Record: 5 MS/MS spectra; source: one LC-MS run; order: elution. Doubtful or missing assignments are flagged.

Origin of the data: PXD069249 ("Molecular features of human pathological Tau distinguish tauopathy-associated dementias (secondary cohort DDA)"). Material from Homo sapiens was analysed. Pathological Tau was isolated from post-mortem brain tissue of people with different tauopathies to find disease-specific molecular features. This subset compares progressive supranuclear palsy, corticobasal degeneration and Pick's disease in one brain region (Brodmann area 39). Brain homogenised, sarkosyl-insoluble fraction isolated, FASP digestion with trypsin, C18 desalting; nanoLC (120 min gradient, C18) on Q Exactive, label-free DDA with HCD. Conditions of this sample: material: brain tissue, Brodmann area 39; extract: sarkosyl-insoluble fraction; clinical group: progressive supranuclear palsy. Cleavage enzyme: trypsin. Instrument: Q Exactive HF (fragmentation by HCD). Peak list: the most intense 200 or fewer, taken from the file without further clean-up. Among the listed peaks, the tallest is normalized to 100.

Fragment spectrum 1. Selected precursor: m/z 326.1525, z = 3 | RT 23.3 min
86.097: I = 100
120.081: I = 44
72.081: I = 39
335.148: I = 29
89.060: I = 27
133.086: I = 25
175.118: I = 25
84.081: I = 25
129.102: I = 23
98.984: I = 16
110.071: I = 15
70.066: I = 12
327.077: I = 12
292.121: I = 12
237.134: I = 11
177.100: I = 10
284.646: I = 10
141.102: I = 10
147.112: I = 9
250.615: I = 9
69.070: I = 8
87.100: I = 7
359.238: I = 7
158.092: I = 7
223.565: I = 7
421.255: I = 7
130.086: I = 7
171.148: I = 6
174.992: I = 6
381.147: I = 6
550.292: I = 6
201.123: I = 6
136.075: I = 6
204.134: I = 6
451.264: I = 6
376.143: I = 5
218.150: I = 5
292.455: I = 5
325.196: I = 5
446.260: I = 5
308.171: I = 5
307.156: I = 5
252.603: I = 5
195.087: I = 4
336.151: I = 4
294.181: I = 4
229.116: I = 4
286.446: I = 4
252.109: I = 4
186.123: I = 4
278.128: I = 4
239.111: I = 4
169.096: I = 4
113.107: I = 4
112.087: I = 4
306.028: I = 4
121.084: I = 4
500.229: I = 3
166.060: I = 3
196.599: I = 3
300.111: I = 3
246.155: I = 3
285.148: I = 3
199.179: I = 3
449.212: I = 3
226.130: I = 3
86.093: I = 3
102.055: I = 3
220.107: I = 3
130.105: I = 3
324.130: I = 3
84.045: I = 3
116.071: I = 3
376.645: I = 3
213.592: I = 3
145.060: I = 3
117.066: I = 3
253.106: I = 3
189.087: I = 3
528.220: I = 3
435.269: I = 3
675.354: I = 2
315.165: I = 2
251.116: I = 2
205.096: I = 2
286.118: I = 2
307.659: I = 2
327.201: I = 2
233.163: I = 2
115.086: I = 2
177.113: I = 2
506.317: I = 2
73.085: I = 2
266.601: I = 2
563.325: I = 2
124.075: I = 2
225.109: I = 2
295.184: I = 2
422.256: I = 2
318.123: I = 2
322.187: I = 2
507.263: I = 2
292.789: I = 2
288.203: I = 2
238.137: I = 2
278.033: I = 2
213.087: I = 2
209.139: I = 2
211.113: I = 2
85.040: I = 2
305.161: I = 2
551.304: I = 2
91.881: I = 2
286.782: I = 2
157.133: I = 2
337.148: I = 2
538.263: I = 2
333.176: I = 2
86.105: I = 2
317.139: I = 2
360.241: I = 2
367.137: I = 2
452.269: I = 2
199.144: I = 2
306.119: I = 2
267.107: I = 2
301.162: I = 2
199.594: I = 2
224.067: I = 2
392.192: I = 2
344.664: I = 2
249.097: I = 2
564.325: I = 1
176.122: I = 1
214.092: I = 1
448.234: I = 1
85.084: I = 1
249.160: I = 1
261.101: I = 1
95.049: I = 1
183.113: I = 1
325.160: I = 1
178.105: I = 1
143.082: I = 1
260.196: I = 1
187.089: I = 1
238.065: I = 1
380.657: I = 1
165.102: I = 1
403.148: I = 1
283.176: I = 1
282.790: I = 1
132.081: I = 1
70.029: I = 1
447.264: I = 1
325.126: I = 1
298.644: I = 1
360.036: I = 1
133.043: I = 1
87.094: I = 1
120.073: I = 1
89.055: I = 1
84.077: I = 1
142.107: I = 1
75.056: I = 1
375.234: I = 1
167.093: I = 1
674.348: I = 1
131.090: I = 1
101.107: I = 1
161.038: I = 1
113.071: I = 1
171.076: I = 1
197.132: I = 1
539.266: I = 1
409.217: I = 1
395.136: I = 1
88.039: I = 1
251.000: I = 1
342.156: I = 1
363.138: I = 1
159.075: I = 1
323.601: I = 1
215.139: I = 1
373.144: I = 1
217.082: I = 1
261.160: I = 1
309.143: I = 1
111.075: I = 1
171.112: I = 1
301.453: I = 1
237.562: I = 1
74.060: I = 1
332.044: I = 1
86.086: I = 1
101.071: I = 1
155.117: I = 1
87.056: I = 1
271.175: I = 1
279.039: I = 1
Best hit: GEHGFIGCR picked at isotope +1
Confidence in the match: 60%
Runners-up: nothing close
Fragment annotation: 175.118 is y1 | 278.128 is y2 | 335.148 is y3 | 448.234 is y4 | 324.130 is b3 | 381.147 is b4 | 528.220 is b5 | 158.092 is y1-NH3 | 261.101 is y2-NH3 | 317.139 is y3-H2O | 318.123 is y3-NH3 | 306.119 is b3-H2O | 363.138 is b4-H2O | 159.075 is a2 | 342.156 is HGF internal | 84.045 is Imm-E-H2O | 86.097 is Imm-L/I | 102.055 is Imm-E | 110.071 is Imm-H | 112.087 is Imm-R-NH3 | 120.081 is Imm-F | 111.075 is Imm-H 13C | 121.084 is Imm-F 13C | 176.122 is y1 13C | 336.151 is y3 13C

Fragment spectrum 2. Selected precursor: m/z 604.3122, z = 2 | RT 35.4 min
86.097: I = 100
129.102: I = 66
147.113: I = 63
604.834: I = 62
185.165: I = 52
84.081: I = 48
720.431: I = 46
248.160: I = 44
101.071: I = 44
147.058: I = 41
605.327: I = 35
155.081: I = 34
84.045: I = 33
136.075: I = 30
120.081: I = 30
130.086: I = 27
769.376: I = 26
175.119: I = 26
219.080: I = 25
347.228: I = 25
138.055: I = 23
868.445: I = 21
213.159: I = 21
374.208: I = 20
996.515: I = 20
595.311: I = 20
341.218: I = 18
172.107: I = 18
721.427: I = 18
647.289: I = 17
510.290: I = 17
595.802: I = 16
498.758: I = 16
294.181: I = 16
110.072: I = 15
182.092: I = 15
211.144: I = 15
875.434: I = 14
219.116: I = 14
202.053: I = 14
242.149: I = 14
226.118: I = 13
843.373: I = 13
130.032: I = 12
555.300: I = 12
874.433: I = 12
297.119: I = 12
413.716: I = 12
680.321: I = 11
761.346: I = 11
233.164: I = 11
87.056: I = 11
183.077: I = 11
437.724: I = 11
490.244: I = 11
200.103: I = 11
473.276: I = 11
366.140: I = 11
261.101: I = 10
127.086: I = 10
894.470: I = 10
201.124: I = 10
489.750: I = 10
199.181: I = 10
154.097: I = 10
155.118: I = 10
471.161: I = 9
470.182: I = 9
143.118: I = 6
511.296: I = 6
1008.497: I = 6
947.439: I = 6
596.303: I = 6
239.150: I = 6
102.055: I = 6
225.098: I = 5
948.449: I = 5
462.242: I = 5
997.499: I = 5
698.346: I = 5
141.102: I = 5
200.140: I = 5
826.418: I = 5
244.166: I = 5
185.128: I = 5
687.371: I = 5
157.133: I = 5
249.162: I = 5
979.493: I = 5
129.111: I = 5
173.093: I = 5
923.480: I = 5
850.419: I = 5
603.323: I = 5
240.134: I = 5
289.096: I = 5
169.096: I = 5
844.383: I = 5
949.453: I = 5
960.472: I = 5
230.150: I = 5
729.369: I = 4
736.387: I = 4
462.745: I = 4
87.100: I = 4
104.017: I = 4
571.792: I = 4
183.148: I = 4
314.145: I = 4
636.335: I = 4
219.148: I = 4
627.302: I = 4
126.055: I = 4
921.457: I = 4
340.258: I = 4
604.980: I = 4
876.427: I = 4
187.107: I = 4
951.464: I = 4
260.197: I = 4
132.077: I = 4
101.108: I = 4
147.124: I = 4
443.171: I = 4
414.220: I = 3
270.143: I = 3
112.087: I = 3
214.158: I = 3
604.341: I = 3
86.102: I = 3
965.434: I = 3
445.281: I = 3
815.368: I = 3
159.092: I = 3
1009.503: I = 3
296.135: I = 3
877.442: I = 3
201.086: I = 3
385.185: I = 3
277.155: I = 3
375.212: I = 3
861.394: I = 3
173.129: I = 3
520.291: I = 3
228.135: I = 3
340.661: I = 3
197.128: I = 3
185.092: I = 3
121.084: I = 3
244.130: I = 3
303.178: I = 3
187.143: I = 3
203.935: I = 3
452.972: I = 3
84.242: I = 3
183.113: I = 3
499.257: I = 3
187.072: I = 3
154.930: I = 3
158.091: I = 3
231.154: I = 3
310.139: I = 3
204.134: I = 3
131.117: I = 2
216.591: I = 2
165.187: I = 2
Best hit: QANC[Propionamide]PLYVTK
Confidence in the match: 90%
Runners-up: nothing close
Molecular formula: C53H86N14O16S
Theoretical neutral mass: 1206.6067 Da
Share of listed intensity explained: 42%
Protein: Dihydropyrimidinase-related protein 4 (DPYSL4, O14531)
Location: 245-254
Organism: Homo sapiens
Fragment annotation: 147.113 is y1 | 248.160 is y2 | 347.228 is y3 | 510.290 is y4 | 720.431 is y6 | 894.470 is y7 | 200.103 is b2 | 314.145 is b3 | 861.394 is b7 | 129.102 is y1-H2O | 130.086 is y1-NH3 | 230.150 is y2-H2O | 877.442 is y7-NH3 | 182.092 is b2-H2O | 183.077 is b2-NH3 | 296.135 is b3-H2O | 297.119 is b3-NH3 | 470.182 is b4-H2O | 471.161 is b4-NH3 | 680.321 is b6-H2O | 843.373 is b7-H2O | 101.071 is a1 | 172.107 is a2 | 595.311 is prec-H2O++ | 595.802 is prec-NH3++ | 374.208 is PLY internal | 473.276 is PLYV internal | 84.045 is Imm-Q-NH3 | 84.081 is Imm-K-NH3 | 86.097 is Imm-L/I | 87.056 is Imm-N | 101.108 is Imm-K | 136.075 is Imm-Y | 87.100 is Imm-L/I 13C | 249.162 is y2 13C | 375.212 is PLY internal 13C | 511.296 is y4 13C | 596.303 is prec-NH3++ 13C | 721.427 is y6 13C | 844.383 is b7-H2O 13C

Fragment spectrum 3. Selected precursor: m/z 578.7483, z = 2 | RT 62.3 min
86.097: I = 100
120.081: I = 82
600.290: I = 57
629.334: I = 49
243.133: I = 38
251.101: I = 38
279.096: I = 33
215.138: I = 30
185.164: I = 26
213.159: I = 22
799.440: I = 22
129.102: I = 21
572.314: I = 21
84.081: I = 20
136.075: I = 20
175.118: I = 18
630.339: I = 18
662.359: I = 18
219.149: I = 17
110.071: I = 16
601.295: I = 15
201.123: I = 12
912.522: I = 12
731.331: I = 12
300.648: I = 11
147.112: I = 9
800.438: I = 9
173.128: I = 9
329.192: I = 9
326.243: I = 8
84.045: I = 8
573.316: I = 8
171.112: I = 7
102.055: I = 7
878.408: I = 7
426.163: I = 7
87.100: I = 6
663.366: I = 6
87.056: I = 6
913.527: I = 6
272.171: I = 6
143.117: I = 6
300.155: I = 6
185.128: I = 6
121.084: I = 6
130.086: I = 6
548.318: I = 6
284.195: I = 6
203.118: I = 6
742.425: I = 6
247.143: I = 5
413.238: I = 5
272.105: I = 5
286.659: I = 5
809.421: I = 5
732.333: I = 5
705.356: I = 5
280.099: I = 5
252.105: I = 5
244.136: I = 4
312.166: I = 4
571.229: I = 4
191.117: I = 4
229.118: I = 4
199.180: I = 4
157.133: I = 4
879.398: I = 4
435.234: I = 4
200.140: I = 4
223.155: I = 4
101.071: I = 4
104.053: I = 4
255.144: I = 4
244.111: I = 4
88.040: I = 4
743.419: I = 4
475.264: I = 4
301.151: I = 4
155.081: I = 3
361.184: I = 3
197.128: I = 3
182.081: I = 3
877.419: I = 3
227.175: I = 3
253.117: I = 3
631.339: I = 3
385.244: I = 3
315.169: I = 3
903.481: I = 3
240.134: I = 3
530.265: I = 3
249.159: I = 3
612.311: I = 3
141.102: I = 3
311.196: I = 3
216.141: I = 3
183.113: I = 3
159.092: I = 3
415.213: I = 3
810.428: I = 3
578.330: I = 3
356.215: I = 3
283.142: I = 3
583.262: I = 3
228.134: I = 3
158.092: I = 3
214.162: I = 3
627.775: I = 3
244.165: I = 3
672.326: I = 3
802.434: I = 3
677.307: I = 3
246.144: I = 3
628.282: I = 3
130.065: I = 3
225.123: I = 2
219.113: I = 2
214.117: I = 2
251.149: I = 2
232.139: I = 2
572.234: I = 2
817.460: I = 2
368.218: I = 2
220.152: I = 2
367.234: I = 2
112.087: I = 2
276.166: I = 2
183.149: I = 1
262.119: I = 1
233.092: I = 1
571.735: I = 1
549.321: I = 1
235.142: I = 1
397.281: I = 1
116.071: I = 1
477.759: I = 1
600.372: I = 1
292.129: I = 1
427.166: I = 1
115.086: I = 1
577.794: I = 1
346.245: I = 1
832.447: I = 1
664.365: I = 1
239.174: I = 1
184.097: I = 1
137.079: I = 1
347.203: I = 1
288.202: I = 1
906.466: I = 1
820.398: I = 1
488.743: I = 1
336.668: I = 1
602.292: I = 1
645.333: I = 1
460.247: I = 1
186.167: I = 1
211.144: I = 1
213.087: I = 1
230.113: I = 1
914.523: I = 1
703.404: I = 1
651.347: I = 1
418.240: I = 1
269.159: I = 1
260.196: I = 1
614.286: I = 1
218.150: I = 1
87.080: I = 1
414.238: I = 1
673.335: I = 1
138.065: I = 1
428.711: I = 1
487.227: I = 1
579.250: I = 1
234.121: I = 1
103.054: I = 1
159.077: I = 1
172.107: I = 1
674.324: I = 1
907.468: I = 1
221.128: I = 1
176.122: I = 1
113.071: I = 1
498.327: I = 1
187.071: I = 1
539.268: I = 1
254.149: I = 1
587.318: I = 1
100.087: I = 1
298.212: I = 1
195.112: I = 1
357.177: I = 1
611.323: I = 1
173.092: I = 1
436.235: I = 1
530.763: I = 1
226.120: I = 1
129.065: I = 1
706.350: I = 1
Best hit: DYFMPC[Propionamide]PGR
Confidence in the match: 60%
Runners-up: nothing close
Fragment annotation: 175.118 is y1 | 232.139 is y2 | 329.192 is y3 | 600.290 is y5 | 300.648 is y5++ | 731.331 is y6 | 279.096 is b2 | 426.163 is b3 | 158.092 is y1-NH3 | 312.166 is y3-NH3 | 583.262 is y5-NH3 | 88.040 is a1 | 251.101 is a2 | 104.053 is Imm-M | 112.087 is Imm-R-NH3 | 120.081 is Imm-F | 136.075 is Imm-Y | 121.084 is Imm-F 13C | 137.079 is Imm-Y 13C | 176.122 is y1 13C | 252.105 is a2 13C | 280.099 is b2 13C | 301.151 is y5++ 13C | 427.166 is b3 13C | 601.295 is y5 13C | 732.333 is y6 13C

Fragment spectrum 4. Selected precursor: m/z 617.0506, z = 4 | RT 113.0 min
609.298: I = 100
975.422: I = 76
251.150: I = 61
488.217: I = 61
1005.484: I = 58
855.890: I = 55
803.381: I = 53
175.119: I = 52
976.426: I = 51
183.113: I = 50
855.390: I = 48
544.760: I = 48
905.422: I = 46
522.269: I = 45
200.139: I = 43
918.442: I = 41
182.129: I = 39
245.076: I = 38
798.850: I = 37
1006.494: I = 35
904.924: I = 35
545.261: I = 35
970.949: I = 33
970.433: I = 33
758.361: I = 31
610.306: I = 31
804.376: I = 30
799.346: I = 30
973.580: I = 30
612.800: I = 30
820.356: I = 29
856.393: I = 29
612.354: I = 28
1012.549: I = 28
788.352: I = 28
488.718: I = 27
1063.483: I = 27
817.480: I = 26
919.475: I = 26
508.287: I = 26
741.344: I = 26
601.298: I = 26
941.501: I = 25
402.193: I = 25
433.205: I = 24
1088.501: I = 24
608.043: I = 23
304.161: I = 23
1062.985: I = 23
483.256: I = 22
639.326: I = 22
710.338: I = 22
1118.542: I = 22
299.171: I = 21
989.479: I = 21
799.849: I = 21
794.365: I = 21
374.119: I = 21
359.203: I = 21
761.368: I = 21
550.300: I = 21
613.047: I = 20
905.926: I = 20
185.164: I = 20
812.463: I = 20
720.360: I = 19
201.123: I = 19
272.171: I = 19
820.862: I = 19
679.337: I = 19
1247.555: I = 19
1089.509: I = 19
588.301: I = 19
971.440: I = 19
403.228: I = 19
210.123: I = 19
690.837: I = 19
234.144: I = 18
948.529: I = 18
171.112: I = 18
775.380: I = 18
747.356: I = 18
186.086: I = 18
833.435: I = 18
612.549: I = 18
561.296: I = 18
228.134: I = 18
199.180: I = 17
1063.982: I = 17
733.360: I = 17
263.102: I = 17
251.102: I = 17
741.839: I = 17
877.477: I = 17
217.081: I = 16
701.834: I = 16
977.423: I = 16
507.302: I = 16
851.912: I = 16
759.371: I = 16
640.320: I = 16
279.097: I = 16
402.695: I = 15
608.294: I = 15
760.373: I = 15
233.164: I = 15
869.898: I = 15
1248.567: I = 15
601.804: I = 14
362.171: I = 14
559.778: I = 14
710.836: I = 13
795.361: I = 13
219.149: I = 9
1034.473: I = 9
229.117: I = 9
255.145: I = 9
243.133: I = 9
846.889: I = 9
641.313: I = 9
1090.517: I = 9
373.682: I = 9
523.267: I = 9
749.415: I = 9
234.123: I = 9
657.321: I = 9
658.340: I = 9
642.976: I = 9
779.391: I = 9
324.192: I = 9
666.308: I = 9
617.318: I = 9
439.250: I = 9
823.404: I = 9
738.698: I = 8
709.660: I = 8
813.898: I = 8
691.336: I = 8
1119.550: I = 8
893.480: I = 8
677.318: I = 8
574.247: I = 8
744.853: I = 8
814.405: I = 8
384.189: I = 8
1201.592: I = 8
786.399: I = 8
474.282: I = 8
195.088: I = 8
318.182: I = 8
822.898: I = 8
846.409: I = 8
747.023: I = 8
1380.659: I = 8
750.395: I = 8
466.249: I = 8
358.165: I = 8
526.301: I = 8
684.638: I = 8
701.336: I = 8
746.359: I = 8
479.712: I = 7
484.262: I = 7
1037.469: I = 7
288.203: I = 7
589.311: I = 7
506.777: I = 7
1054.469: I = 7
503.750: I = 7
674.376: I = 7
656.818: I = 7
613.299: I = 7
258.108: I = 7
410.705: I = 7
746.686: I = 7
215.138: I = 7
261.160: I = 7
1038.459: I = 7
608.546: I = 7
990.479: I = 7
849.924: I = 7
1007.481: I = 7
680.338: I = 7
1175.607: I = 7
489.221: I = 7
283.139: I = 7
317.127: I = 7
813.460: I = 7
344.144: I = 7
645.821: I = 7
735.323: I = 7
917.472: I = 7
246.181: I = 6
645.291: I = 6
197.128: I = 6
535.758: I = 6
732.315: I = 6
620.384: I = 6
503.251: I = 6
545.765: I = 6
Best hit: QVLGQMVIDEELLGDGHSYSPR + a sodium ion in place of a proton (+21.982 Da) (site open)
Confidence in the match: 90%
Runners-up: nothing close
Protein: Proteasome subunit beta type-4 (PSMB4, P28070)
Location: 110-131
Organism: Homo sapiens
Fragment annotation: 175.119 is y1 | 272.171 is y2 | 359.203 is y3 | 522.269 is y4 | 609.298 is y5 | 746.359 is y6 | 373.682 is y6++ | 803.381 is y7 | 402.193 is y7++ | 975.422 is y9 | 488.217 is y9++ | 1088.501 is y10 | 544.760 is y10++ | 1201.592 is y11 | 601.298 is y11++ | 798.850 is y14++ | 855.390 is y15++ | 904.924 is y16++ | 1034.473 is y18++ | 1062.985 is y19++ | 228.134 is b2 | 526.301 is b5 | 255.145 is y2-NH3 | 535.758 is y10-H2O++ | 656.818 is y12-H2O++ | 1054.469 is y19-NH3++ | 210.123 is b2-H2O | 324.192 is b3-NH3 | 508.287 is b5-H2O | 639.326 is b6-H2O | 1247.555 is b11-NH3 | 200.139 is a2 | 612.549 is prec-H2O++++ | 171.112 is LG internal | 186.086 is GQ internal | 195.088 is GH internal | 201.123 is ID-CO internal | 215.138 is EL-CO internal | 229.117 is ID internal | 243.133 is EL internal | 251.102 is SY internal | 299.171 is LGQ internal | 317.127 is GQM internal | 402.695 is y7++ 13C | 488.718 is y9++ 13C | 489.221 is y9++ 13C2 | 545.261 is y10++ 13C | 545.765 is y10++ 13C2 | 601.804 is y11++ 13C | 610.306 is y5 13C | 612.800 is prec-H2O++++ 13C | 613.047 is prec-H2O++++ 13C2 | 613.299 is prec-H2O++++ 13C3 | 657.321 is y12-H2O++ 13C | 799.346 is y14++ 13C | 799.849 is y14++ 13C2 | 855.890 is y15++ 13C | 856.393 is y15++ 13C2 | 905.422 is y16++ 13C | 905.926 is y16++ 13C2 | 976.426 is y9 13C | 977.423 is y9 13C2 | 1063.483 is y19++ 13C | 1063.982 is y19++ 13C2 | 1089.509 is y10 13C | 1090.517 is y10 13C2 | 1248.567 is b11-NH3 13C

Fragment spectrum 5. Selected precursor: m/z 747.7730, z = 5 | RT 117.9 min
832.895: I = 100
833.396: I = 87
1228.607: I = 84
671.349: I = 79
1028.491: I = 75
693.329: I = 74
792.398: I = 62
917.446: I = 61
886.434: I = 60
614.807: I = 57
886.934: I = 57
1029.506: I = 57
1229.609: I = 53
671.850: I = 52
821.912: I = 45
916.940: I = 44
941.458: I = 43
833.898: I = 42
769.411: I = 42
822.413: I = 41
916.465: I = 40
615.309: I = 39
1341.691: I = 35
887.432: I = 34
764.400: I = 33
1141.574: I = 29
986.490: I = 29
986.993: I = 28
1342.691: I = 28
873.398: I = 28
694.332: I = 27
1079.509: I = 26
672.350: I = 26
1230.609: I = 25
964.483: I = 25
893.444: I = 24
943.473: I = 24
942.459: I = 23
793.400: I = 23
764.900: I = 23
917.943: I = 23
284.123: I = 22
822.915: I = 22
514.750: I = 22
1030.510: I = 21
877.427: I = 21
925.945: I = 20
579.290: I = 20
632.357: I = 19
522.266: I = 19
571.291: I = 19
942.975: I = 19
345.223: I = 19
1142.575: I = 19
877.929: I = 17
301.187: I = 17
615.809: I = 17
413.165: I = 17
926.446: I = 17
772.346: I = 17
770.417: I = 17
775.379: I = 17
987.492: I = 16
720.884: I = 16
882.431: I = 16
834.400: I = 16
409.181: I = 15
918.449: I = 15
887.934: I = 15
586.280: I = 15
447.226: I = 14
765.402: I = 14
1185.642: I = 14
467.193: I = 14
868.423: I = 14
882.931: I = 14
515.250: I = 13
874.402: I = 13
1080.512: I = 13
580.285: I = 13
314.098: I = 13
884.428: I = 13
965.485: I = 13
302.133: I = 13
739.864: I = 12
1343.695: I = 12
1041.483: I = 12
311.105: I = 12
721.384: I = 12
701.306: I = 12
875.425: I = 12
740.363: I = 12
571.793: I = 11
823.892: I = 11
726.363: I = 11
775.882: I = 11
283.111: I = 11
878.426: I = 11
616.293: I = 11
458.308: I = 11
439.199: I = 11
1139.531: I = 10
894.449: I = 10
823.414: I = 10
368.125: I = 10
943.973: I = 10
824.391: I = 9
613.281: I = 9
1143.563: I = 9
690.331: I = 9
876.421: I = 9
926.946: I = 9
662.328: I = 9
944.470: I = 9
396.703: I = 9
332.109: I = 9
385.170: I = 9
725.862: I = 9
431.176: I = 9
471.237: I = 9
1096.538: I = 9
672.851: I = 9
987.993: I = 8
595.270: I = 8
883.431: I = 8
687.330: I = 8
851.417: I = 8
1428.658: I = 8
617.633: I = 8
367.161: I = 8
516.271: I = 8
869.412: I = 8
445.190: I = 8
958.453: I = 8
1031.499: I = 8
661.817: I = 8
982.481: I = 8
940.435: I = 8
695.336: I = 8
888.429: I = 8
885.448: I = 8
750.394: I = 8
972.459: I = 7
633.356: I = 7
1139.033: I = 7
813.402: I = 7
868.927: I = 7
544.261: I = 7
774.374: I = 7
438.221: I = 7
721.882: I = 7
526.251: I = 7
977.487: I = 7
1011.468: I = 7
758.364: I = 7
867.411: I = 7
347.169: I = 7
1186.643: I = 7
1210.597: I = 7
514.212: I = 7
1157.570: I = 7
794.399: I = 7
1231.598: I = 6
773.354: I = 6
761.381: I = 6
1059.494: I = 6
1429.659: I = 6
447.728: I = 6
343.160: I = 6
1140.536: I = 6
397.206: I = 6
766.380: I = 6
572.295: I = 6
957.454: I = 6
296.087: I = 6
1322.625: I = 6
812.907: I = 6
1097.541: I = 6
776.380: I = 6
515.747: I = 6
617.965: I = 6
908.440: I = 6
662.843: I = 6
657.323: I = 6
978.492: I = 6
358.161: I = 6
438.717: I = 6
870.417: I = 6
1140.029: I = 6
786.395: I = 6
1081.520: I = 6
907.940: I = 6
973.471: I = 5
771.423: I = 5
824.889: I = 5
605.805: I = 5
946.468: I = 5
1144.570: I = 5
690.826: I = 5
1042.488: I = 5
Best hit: HVGDLGNVTADKDGVADVSIEDSVISLSGDHC[Propionamide]IIGR
Confidence in the match: 90%
Runners-up: nothing close
Molecular formula: C156H256N46O58S
Theoretical neutral mass: 3733.8217 Da
Share of listed intensity explained: 78%
Protein: Superoxide dismutase [Cu-Zn] (SOD1, P00441)
Location: 81-116
Organism: Homo sapiens
Fragment annotation: 345.223 is y3 | 458.308 is y4 | 632.357 is y5 | 769.411 is y6 | 941.458 is y8 | 471.237 is y8++ | 1028.491 is y9 | 514.750 is y9++ | 1141.574 is y10 | 571.291 is y10++ | 1228.607 is y11 | 614.807 is y11++ | 1341.691 is y12 | 671.349 is y12++ | 720.884 is y13++ | 764.400 is y14++ | 821.912 is y15++ | 886.434 is y16++ | 942.975 is y17++ | 986.490 is y18++ | 409.181 is b4 | 522.266 is b5 | 579.290 is b6 | 693.329 is b7 | 347.169 is b7++ | 792.398 is b8 | 396.703 is b8++ | 893.444 is b9 | 447.226 is b9++ | 964.483 is b10 | 1079.509 is b11 | 1322.625 is b13 | 661.817 is b13++ | 690.331 is b14++ | 739.864 is b15++ | 775.379 is b16++ | 832.895 is b17++ | 882.431 is b18++ | 925.945 is b19++ | 617.633 is b19+++ | 982.481 is b20++ | 867.411 is y7-NH3 | 1011.468 is y9-NH3 | 1210.597 is y11-H2O | 605.805 is y11-H2O++ | 812.907 is y15-H2O++ | 813.402 is y15-NH3++ | 877.427 is y16-H2O++ | 977.487 is y18-H2O++ | 438.221 is b9-H2O++ | 438.717 is b9-NH3++ | 946.468 is b10-H2O | 766.380 is b16-H2O++ | 823.892 is b17-H2O++ | 916.940 is b19-H2O++ | 1139.033 is b23-H2O++ | 284.123 is DVS-H2O internal | 302.133 is DVS internal | 314.098 is EDS-H2O internal | 332.109 is EDS internal | 343.160 is GDLG internal | 358.161 is IED internal | 431.176 is EDSV internal | 445.190 is SIED internal | 397.206 is b8++ 13C | 447.728 is b9++ 13C | 515.250 is y9++ 13C | 571.793 is y10++ 13C | 572.295 is y10++ 13C2 | 615.309 is y11++ 13C | 615.809 is y11++ 13C2 | 617.965 is b19+++ 13C | 633.356 is y5 13C | 671.850 is y12++ 13C | 672.350 is y12++ 13C2 | 672.851 is y12++ 13C3 | 694.332 is b7 13C | 695.336 is b7 13C2 | 721.384 is y13++ 13C | 721.882 is y13++ 13C2 | 740.363 is b15++ 13C | 764.900 is y14++ 13C | 765.402 is y14++ 13C2 | 770.417 is y6 13C | 771.423 is y6 13C2 | 775.882 is b16++ 13C | 776.380 is b16++ 13C2 | 793.400 is b8 13C | 794.399 is b8 13C2 | 822.413 is y15++ 13C | 822.915 is y15++ 13C2 | 823.414 is y15++ 13C3 | 824.391 is b17-H2O++ 13C | 824.889 is b17-H2O++ 13C2 | 833.396 is b17++ 13C | 833.898 is b17++ 13C2 | 834.400 is b17++ 13C3 | 877.929 is y16-H2O++ 13C | 878.426 is y16-H2O++ 13C2 | 882.931 is b18++ 13C | 883.431 is b18++ 13C2 | 886.934 is y16++ 13C | 887.432 is y16++ 13C2 | 887.934 is y16++ 13C3 | 894.449 is b9 13C | 917.446 is b19-H2O++ 13C | 917.943 is b19-H2O++ 13C2 | 918.449 is b19-H2O++ 13C3 | 926.446 is b19++ 13C | 926.946 is b19++ 13C2 | 942.459 is y8 13C | 943.473 is y17++ 13C | 943.973 is y17++ 13C2 | 944.470 is y17++ 13C3 | 965.485 is b10 13C | 986.993 is y18++ 13C | 987.492 is y18++ 13C2 | 987.993 is y18++ 13C3 | 1080.512 is b11 13C | 1081.520 is b11 13C2 | 1139.531 is b23-H2O++ 13C | 1140.029 is b23-H2O++ 13C2 | 1140.536 is b23-H2O++ 13C3 | 1142.575 is y10 13C | 1229.609 is y11 13C | 1230.609 is y11 13C2 | 1342.691 is y12 13C | 1343.695 is y12 13C2